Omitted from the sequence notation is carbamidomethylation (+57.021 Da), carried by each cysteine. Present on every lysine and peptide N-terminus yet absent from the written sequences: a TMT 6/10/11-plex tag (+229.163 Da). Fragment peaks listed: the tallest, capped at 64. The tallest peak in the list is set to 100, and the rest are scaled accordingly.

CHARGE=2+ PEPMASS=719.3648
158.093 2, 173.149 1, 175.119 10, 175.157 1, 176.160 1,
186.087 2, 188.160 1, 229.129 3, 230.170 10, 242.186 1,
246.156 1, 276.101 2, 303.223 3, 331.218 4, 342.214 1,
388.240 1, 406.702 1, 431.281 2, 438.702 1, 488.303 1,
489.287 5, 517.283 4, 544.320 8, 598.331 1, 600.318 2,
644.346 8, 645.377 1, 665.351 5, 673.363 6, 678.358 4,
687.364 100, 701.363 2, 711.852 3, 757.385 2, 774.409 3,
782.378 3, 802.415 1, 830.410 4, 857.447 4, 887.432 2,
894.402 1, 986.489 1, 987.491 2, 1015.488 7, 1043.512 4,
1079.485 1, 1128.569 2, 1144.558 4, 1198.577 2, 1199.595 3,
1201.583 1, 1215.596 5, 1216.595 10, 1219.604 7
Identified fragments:
- y1 +R, 175.12
- y2 +A, 246.16
- y5 +GQI, 544.32
- y6 +E, 673.36
- y7 +T, 774.41
- b1 +T, 331.22
- b2 +G, 388.24
- b3 +E, 517.28
- b6 +M[+15.9949]TE, 894.40
- b8 +GQ, 1079.49
- y1-NH3, 158.09
- y2-NH3, 229.13
- y3-NH3, 342.21
- y7-NH3, 757.39
- y8-CH4SO, 857.45
- y9-CH4SO, 986.49
- y10-CH4SO, 1043.51
- b4-CH4SO, 600.32
- b5-CH4SO, 701.36
- b6-CH4SO, 830.41
- b7-CH4SO, 887.43
- b8-CH4SO, 1015.49
- b9-CH4SO, 1128.57
- a1, 303.22
- a3, 489.29
- precursor-CH4SO^2+, 687.36
- tag ion, 230.17
Assignment: TGEM[+15.9949]TEGQIAR, very high
Chemical formula: C55[13C]4H101N16[15N]O22S | Calculated monoisotopic mass: 1436.7132 Da | Mass error: +1.3 ppm | Intensity explained: 72% | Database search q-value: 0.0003 | Measured neutral mass: 1436.715 Da | Order taken from the database: G7-Q8

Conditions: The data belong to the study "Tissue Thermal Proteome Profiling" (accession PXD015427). Sample species: Rattus norvegicus. Proteins were subjected to digestion with trypsin. Instrument = Q Exactive; fragmentation = HCD.